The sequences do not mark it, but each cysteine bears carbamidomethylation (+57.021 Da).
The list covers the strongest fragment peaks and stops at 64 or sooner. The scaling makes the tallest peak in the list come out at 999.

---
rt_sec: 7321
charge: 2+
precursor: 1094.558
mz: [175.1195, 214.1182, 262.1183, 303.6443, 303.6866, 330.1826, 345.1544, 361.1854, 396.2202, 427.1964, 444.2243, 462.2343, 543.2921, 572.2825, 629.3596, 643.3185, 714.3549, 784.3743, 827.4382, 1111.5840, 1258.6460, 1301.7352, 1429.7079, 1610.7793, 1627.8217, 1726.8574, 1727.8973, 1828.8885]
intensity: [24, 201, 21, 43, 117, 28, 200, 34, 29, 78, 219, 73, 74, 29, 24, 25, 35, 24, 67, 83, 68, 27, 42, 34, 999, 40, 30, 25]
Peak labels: {"y1": 175.12, "b2": 214.12, "int(NF)": 262.12, "b3": 361.19, "b4-H2O": 444.22, "b4": 462.23, "b5-H2O": 543.29, "y4": 572.28, "y5": 643.32, "y6": 714.35, "y7": 827.44, "y10": 1111.58, "y11": 1258.65, "y13": 1429.71, "y15-NH3": 1610.78, "y15": 1627.82}
Candidate sequences:
* VNFTVPTGNFGNILAAYYAR	0.99
Chemical formula: C102H150N26O28
Monoisotopic mass: 2187.1113 Da
Share of listed intensity explained: 75%
Protein: Threonine synthase (IGS65_007990, A0AAX1K1Z2)
Position in protein: 260-279
Precursor neutral mass: 2187.101 Da

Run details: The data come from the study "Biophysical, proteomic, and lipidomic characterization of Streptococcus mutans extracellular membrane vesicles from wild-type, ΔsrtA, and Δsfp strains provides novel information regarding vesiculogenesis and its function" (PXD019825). Sample organism: Streptococcus mutans serotype C. Experimental condition: material: cytoplasmic membrane; medium: Terleckyj defined medium; genotype: wild type. Proteolysis: trypsin. Instrument: Q Exactive HF.